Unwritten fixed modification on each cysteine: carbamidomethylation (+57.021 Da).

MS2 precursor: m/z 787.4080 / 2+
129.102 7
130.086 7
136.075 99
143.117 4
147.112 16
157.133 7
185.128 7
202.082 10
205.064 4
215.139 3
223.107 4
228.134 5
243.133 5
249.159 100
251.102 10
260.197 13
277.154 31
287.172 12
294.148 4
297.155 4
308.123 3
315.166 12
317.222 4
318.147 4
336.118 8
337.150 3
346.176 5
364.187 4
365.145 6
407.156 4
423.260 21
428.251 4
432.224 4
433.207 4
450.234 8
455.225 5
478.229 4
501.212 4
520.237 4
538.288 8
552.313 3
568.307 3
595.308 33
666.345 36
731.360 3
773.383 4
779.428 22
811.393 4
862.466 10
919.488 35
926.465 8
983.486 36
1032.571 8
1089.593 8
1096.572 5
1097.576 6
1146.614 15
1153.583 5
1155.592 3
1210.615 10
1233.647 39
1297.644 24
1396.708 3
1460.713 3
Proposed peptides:
1. IYSGGLGM(ox)LAGDYLK	0.90
Modified residues: oxidation on M8; Elemental formula: C71H112N16O22S; Matched intensity: 90%; Bond coverage: 14 of 14; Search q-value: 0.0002; Residues whose order the peaks leave open: none
Fragment annotation:
| m/z | ion |
|---|---|
| 249.159 | a2+ |
| 136.075 | imm Y |
| 1233.647 | y13-CH4SO+ |
| 666.345 | y6+ |
| 983.486 | y9+ |
| 919.488 | y9-CH4SO+ |
| 595.308 | y5+ |
| 277.154 | b2+ |
| 1297.644 | y13+ |
| 779.428 | y7+ |
| 423.260 | y3+ |
| 147.112 | y1+ |
| 1146.614 | y12-CH4SO+ |
| 260.197 | y2+ |
| 315.166 | internal SGGL |
| 202.082 | internal SGG |
| 251.102 | internal YS |
| 1210.615 | y12+ |
| 862.466 | y8-CH4SO+ |
| 450.234 | a5+ |
| 1032.571 | y10-CH4SO+ |
| 926.465 | y8+ |
| 1089.593 | y11-CH4SO+ |
| 538.288 | y4+ |
| 336.118 | internal GDY |
| 185.128 | internal LA |
| 130.086 | y1-NH3+ |
| 129.102 | y1-H2O+ |
| 157.133 | internal LA-CO |
| 365.145 | internal YSGG |
| 1097.576 | y10+ isotope |
| 1096.572 | y10+ |
| 1153.583 | y11+ |
| 346.176 | b3-H2O+ |
| 228.134 | internal GGL |
| 455.225 | y8-NH3++ |
| 318.147 | internal LGM(ox) |
| 223.107 | internal YS-CO |
| 205.064 | internal GM(ox) |
| 407.156 | internal AGDY |
| 478.229 | b5+ |
| 364.187 | b3+ |
| 308.123 | internal YSG |
| 1396.708 | y14-CH4SO+ |
| 1460.713 | y14+ |

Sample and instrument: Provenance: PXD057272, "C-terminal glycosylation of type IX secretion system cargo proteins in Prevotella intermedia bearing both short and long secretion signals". The biological source of the sample is Prevotella intermedia ATCC 25611 = DSM 20706. Experimental condition: strain: ATCC 25611; medium: brain-heart infusion and tryptic soy broth with hemin, vitamin K and cysteine; time: 24 h growth. Digestion was done with trypsin. Note that the instrument was Orbitrap Fusion Lumos.